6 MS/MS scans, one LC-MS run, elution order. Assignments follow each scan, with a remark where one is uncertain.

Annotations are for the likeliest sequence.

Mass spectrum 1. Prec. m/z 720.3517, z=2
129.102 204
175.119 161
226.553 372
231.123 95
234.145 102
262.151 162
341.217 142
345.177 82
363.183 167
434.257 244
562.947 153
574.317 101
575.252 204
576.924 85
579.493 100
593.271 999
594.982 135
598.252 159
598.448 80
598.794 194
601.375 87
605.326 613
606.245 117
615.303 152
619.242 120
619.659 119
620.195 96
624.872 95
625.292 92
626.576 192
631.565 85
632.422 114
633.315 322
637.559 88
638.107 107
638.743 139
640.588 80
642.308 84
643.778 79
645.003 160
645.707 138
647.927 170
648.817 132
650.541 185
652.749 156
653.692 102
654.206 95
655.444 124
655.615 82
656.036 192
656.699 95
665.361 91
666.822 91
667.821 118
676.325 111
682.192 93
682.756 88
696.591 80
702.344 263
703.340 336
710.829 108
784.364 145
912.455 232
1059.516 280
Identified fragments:
* 175.119 = y1
* 784.364 = y6
* 912.455 = y7
* 1059.516 = y8
* 598.794 = y9^2
* 363.183 = b3-18
Leading candidate: DKHFKVDEEHR
Chance of being right: 80%

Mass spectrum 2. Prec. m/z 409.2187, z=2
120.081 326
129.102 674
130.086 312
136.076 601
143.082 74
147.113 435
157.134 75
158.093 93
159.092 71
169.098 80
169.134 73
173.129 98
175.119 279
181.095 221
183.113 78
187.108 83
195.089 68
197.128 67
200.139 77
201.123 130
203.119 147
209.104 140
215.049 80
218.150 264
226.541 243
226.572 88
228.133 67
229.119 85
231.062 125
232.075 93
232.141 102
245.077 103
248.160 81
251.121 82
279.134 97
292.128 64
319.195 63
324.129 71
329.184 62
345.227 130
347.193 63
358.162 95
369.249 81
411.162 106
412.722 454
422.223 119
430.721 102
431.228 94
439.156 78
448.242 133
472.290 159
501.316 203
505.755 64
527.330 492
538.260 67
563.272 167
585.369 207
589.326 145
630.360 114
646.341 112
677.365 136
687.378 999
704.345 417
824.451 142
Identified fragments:
* 147.113 = y1
* 218.150 = y2
* 347.193 = y3
* 589.326 = y5
* 704.345 = y6
* 229.119 = b2
* 358.162 = b3
* 129.102 = y1-18
* 130.086 = y1-17
* 200.139 = y2-18
* 329.184 = y3-18
* 201.123 = a2
Leading candidate: IDELEAK
Chance of being right: 85%
Also possible: LDLEEAK, 10%
Cleavages seen: 6 of 6 | Protein's organism: Fervidobacterium pennivorans

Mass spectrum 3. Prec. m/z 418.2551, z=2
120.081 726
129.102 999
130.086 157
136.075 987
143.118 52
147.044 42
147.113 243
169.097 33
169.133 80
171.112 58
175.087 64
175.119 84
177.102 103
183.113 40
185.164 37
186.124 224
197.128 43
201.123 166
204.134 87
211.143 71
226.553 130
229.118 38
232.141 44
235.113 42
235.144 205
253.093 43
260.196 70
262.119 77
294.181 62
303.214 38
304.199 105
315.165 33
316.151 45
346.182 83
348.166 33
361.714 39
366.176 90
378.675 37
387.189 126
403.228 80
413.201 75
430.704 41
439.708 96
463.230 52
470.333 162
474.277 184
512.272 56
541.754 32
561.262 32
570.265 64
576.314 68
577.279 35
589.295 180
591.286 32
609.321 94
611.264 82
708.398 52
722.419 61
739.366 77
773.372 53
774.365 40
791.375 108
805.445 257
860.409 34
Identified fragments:
* 147.113 = y1
* 260.196 = y2
* 470.333 = y4
* 253.093 = b2
* 366.176 = b3
* 463.230 = b4
* 576.314 = b5
* 129.102 = y1-18
* 130.086 = y1-17
* 348.166 = b3-18
Leading candidate: HDLPIIK
Chance of being right: 75%

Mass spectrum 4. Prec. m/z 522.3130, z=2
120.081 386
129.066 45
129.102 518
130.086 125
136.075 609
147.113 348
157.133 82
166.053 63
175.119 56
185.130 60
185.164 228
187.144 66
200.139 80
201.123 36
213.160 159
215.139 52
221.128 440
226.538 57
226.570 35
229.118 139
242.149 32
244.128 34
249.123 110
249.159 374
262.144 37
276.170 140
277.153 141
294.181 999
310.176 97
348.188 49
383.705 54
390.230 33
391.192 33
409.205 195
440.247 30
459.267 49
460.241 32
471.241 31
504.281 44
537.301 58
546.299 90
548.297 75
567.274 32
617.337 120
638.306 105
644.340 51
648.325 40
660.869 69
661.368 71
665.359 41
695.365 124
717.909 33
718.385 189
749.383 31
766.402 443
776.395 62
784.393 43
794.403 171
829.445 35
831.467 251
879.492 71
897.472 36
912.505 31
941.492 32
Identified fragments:
* 175.119 = y1
* 459.267 = y5
* 546.299 = y6
* 617.337 = y7
* 718.385 = y8
* 831.467 = y9
* 213.160 = b2
* 185.164 = a2
Leading candidate: IVLTASGGAVR
Chance of being right: 90%
Cleavages seen: 6 of 10 | Protein's organism: Fervidobacterium pennivorans
Probable co-eluting peptide: YLAFNMRK (2+, m/z 521.78): y1 147.113, b2 277.153, y4 548.297, y5 695.365, y6 766.402, y7 879.492

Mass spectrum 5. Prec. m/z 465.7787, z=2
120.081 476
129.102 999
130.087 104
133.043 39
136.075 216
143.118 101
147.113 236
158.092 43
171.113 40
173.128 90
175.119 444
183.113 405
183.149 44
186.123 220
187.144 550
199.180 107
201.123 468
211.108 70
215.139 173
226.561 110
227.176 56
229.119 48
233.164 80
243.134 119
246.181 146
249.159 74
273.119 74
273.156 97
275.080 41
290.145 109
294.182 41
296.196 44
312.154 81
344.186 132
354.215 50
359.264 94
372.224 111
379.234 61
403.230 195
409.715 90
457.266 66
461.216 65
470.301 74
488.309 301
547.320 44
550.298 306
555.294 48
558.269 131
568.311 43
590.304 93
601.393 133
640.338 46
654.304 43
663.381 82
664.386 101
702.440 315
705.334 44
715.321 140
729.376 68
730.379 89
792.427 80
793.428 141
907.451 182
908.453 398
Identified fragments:
* 147.113 = y1
* 246.181 = y2
* 359.264 = y3
* 488.309 = y4
* 601.393 = y5
* 702.440 = y6
* 229.119 = b2
* 129.102 = y1-18
* 130.087 = y1-17
* 470.301 = y4-18
* 211.108 = b2-18
* 312.154 = b3-18
* 201.123 = a2
* 457.266 = p-17^2
Leading candidate: EVTIELVK
Chance of being right: 95%
Cleavages seen: 6 of 7 | Protein's organism: Fervidobacterium pennivorans
Probable co-eluting peptide: ISGKVDEIFIDR (3+, m/z 464.59): y1 175.119, y2 290.145, y3 403.230, y4 550.298, y5 663.381, b7 729.376, y6 792.427, y7 907.451

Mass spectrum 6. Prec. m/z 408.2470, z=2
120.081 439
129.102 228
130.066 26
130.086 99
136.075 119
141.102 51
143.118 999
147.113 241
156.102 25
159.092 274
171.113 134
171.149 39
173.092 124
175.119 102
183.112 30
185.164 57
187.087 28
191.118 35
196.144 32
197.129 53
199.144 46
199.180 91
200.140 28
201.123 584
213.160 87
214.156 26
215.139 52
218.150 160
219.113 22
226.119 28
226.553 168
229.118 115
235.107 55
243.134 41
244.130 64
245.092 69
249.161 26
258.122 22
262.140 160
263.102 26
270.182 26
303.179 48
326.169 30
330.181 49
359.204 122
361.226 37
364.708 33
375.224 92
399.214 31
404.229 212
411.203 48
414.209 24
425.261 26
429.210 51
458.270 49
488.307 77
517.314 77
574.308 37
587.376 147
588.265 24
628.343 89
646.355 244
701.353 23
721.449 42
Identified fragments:
* 147.113 = y1
* 262.140 = y2
* 375.224 = y3
* 488.307 = y4
* 587.376 = y5
* 229.118 = b2
* 129.102 = y1-18
* 130.086 = y1-17
* 244.130 = y2-18
* 201.123 = a2
Leading candidate: DIVLIDK
Chance of being right: 85%
Cleavages seen: 5 of 6 | Protein's organism: Fervidobacterium pennivorans

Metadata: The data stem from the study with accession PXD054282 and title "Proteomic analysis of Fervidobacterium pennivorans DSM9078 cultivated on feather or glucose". Species: Fervidobacterium pennivorans DSM 9078. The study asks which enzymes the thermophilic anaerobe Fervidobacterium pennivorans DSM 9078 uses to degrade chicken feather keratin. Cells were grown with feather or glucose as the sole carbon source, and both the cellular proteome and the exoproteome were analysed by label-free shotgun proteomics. Experimental condition: strain: DSM 9078; genome: CP003260. Protein cleavage by trypsin. MS/MS acquired on Orbitrap Exploris 480.